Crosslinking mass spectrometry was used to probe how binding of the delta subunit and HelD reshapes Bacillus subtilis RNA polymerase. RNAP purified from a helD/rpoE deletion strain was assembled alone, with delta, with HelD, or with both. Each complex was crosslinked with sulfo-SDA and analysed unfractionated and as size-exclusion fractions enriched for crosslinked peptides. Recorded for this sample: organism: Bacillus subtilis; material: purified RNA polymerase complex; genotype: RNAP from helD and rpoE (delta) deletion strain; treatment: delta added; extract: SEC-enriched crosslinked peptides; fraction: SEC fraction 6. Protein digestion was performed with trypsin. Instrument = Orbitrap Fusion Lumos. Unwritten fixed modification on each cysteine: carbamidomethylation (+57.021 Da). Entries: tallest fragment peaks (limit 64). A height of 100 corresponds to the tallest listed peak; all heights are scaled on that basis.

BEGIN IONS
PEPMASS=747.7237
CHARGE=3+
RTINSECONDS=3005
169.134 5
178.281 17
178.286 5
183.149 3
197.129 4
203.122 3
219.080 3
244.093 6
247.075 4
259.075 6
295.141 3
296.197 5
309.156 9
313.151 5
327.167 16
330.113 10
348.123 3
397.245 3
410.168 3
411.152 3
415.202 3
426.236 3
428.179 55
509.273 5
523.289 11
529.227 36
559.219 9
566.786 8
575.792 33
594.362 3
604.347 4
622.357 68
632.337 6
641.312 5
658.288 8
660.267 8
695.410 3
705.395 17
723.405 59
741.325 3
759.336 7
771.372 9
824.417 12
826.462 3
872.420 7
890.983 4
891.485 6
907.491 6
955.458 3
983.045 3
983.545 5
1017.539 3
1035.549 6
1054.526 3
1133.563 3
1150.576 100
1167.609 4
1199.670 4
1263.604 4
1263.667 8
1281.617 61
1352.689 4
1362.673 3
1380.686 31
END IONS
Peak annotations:
1263.667  y10+
632.337  y10++
826.462  y13++
890.983  y14++
983.045  y16++
348.123  b3+
1199.670  y10-CH4SO+
259.075  b2-H2O+
330.113  b3-H2O+
891.485  y14++ 13C
983.545  y16++ 13C
Top candidate: EM(+15.99)ALELFKPFVM(+15.99)KELVER
ID confidence: 90%
Mods: oxidation on M2 and oxidation on M12
Calculated monoisotopic mass: 2240.1585 Da
Explained intensity: 8%
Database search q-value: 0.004